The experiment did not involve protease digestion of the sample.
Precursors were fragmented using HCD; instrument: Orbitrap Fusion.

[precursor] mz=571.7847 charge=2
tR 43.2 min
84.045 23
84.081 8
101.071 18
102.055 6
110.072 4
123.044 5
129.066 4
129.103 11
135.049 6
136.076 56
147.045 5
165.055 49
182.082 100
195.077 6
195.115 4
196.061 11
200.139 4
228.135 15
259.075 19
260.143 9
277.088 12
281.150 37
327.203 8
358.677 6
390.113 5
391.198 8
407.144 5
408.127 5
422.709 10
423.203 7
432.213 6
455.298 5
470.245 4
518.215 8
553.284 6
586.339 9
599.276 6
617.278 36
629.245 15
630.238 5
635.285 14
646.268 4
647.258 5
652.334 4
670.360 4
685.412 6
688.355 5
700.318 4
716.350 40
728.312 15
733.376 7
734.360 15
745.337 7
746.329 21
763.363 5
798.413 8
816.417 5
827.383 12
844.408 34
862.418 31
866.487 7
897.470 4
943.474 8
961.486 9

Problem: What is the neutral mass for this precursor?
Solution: Applying (m/z − 1.00728) × 2 yields 1141.555 Da.

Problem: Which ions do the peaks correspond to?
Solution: 182.082 is y1, 281.150 is y2, 866.487 is y7, 277.088 is b2, 408.127 is b3, 635.285 is b5, 734.360 is b6, 862.418 is b7, 961.486 is b8, 391.198 is y3-H2O, 259.075 is b2-H2O, 390.113 is b3-H2O, 518.215 is b4-H2O, 617.278 is b5-H2O, 670.360 is b6-CH4SO, 716.350 is b6-H2O, 358.677 is b6-H2O 2+, 844.408 is b7-H2O, 422.709 is b7-H2O 2+, 423.203 is b7-NH3 2+, 943.474 is b8-H2O, 102.055 is a1, 200.139 is int. VQ-CO, 228.135 is int. VQ, 260.143 is int. MK, 327.203 is int. VVQ, 455.298 is int. KVVQ, 84.045 is imm(E-H2O), 84.081 is imm(K-NH3), 101.071 is imm(Q), 136.076 is imm(Y)

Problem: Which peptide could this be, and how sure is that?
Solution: EM(+15.99)MKVVQVY (near certain, 99%)

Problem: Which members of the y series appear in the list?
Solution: y1, y2 and y7.

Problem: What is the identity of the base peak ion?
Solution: The peak at m/z 182.082 is the ion y1, which here means the last residue (Y), charge 1+.